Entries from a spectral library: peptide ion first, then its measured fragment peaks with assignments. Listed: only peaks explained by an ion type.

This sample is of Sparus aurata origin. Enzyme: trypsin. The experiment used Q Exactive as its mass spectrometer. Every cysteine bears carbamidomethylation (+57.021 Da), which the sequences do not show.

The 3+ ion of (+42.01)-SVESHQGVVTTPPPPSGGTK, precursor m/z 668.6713
147.112	157	y1
167.080	54	internal PS-H2O
185.091	241	internal PS
195.111	84	internal PP
201.122	72	a2
211.106	148	b2-H2O
229.117	99	b2
322.172	194	y7++
370.698	447	y8++
384.168	55	b7++
419.224	675	y9++
546.286	189	y6
575.279	72	b11-H2O++
582.249	118	b5
625.327	56	y7-H2O
643.337	832	y7
710.304	201	b6
740.389	809	y8
767.326	392	b7
837.441	999	y9
866.394	716	b8
938.484	93	y10
965.461	259	b9
1048.500	249	b10-H2O
1149.548	88	b11-H2O
Confidence: 0.99

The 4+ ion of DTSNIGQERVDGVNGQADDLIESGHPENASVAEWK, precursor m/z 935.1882
286.102	332	b3-H2O
300.129	104	internal NGQ
302.097	105	internal ADD
316.164	110	y2-NH3
333.190	744	y2
400.145	495	b4-H2O
418.155	488	b4
462.233	160	y3
503.242	184	a5
514.211	103	b5-NH3
531.239	513	b5
533.270	233	y4
634.304	128	y11++
706.330	137	y13++
719.370	123	y6
770.852	248	y14++
827.392	430	y15++
883.936	266	y16++
904.443	110	y8
941.446	178	y17++
998.960	435	y18++
1025.974	157	y19-NH3++
1034.479	625	y19++
1069.832	889	y30+++
1100.525	144	b10
1107.523	163	y31+++
1107.863	436	y31+++ M+1
1112.530	101	y10-H2O
1127.021	309	y21++
1130.542	999	y10
1145.541	150	y32+++
1174.552	156	y33+++
1184.044	329	y22++
1262.082	133	y24++
1272.573	131	b12
1324.620	156	y12
1343.649	121	a13
1371.654	248	b13
1411.652	145	y13
1412.651	151	y13 M+1
1540.688	239	y14
Confidence: 0.99

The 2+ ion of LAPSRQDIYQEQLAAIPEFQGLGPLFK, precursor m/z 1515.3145
227.101	60	internal PE
294.180	136	y2
358.209	48	internal PLF
502.228	55	internal PEFQ
504.316	184	y4
525.313	47	b5
559.251	48	internal PEFQG
561.336	367	y5
674.419	99	y6
731.441	246	y7
768.397	209	b7
881.482	68	b8
1006.568	91	y9
1172.594	82	b10
1214.649	46	y11-H2O
1215.635	52	y11-NH3
1232.661	999	y11
1301.637	144	b11
1345.742	102	y12
1346.753	103	y12 M+1
1416.787	136	y13
1423.249	53	y25++
1423.744	123	y25++ M+1
1429.699	73	b12
1487.816	69	y14
1488.829	77	y14 M+1
1506.782	177	precursor-NH3++
1542.778	78	b13
1585.827	87	a14
1613.818	183	b14
1614.822	213	b14 M+1
1656.858	59	a15
1684.843	258	b15
1769.941	376	a16
1797.940	927	b16
2024.048	51	b18
2025.051	111	b18 M+1
2299.146	71	b20
2469.257	95	b22
2526.282	90	b23
Confidence: 0.99

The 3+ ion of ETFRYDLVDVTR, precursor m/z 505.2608
112.087	69	imm. R-NH3
120.080	483	imm. F
136.075	452	imm. Y
158.091	70	y1-NH3
173.128	184	internal VT-CO
175.118	399	y1
183.112	76	internal VT-H2O
187.107	116	internal VD-CO
201.122	203	internal VT
215.102	77	internal VD
229.117	106	internal DL
259.139	131	y2-NH3
276.165	135	y2
279.096	80	internal YD
340.160	90	b5-H2O++
375.233	398	y3
435.196	81	internal RYD
490.259	999	y4
516.254	187	b4-H2O
589.327	261	y5
642.338	118	y10++
702.414	65	y6
794.342	675	b6-H2O
812.352	330	b6
907.425	236	b7-H2O
925.434	121	b7
Confidence: 0.99